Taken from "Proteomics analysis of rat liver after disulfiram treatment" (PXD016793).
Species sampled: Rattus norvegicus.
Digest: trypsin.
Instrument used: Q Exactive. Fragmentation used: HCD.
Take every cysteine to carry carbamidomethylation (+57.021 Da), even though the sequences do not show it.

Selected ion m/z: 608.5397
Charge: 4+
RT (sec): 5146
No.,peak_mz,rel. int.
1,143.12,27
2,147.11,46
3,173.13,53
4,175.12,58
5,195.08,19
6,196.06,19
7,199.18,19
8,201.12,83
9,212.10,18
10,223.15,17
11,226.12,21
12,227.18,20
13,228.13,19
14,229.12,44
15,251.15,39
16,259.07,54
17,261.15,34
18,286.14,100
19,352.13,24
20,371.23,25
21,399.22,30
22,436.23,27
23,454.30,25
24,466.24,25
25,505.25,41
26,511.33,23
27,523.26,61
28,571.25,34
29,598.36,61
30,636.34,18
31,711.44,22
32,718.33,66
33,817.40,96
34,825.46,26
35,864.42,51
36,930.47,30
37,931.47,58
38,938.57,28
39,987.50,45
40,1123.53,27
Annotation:
147.11 → y1
261.15 → y2
1123.53 → y8
251.15 → b2
436.23 → b4
523.26 → b5
636.34 → b6
505.25 → b5-H2O
223.15 → a2
Candidate: HLGQSLNCNANVYMRPWENK, fairly confident
Modified residues: only the fixed ones | Monoisotopic mass: 2430.1321 Da | Share of listed intensity explained: 20% | Backbone bonds with an ion: 7 of 19 | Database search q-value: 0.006 | Neutral mass: 2430.130 Da | Residues whose order the peaks leave open: H1-L2, G3-Q4, N7-V12, Y13-E18
Apparently also in the isolation window: EM[+15.9949]LNISGPPLK, charge 2, m/z 607.83; its peaks: y4 454.30, y5 511.33, y6 598.36, y7 711.44, y9 938.57